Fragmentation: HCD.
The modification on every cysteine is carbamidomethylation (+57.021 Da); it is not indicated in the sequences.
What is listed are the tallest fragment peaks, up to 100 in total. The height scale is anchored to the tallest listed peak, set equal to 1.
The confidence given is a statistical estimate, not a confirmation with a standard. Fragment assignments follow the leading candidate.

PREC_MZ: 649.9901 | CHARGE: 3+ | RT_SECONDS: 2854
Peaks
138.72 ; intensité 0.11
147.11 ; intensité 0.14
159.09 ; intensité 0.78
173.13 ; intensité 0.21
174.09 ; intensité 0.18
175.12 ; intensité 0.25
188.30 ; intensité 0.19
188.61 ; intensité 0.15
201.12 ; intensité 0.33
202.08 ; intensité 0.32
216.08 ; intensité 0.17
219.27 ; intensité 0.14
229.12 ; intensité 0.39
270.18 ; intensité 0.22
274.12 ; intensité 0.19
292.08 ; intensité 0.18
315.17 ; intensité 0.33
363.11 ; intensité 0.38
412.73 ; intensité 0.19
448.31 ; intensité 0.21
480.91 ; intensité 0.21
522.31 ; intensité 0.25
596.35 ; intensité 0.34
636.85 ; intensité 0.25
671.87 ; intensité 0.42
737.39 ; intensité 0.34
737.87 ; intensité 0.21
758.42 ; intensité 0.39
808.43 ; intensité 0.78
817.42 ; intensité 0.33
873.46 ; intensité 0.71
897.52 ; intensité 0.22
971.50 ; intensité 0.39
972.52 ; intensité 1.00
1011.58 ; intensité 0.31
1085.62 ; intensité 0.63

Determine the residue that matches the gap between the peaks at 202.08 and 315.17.
With a residue mass of 113.08, leucine or isoleucine (L/I) matches the gap of 113.09.

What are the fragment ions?
y1 +R 175.12 | y4 +YAI 522.31 | y6 +HV 758.42 | y7 +D 873.46 | y8 +V 972.52 | y9 +L 1085.62 | y11++ +AW 671.87 | y12++ +M 737.39 | b2 +NS 202.08 | b3 +L 315.17 | a2 174.09 | int SL-CO 173.13 | int SL 201.12 | int CM 292.08 | int CMA 363.11 | W immonium 159.09

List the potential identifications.
1) NSLCMAWLVDHVYAIR (0.99)